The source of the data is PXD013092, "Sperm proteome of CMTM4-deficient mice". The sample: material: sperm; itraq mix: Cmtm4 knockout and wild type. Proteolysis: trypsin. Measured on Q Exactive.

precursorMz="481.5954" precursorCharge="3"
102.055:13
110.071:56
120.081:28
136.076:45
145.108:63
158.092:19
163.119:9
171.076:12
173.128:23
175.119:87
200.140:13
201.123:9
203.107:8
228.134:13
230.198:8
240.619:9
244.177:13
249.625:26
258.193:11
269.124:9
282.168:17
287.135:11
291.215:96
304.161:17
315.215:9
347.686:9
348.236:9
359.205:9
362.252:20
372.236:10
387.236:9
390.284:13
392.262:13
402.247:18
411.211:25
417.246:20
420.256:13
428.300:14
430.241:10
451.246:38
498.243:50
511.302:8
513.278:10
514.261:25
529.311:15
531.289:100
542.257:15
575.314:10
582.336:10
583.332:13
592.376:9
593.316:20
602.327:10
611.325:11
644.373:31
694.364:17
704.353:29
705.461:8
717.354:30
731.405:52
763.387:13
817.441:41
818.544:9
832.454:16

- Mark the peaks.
  102.055 immonium E | 110.071 immonium H | 145.108 whole tag | 158.092 y1-NH3 | 173.128 int. SL-CO | 175.119 y1 | 200.140 int. LN-CO | 201.123 int. SL | 228.134 int. LN | 240.619 b3-H2O^2 | 249.625 b3^2 | 282.168 b1 | 287.135 y2-NH3 | 304.161 y2 | 347.686 b5-H2O^2 | 411.211 b2 | 417.246 y3 | 498.243 b3 | 513.278 y4-H2O | 514.261 y4-NH3 | 531.289 y4 | 583.332 a4 | 593.316 b4-H2O | 611.325 b4 | 644.373 y5 | 694.364 b5-H2O | 731.405 y6 | 832.454 y7

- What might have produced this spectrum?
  {"(+144.10)-HESLTSLNLER": "99%"}

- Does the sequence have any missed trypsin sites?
  No.

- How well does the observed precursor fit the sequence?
  The calculated value is m/z 481.5955, and the resulting error is -0.2 ppm.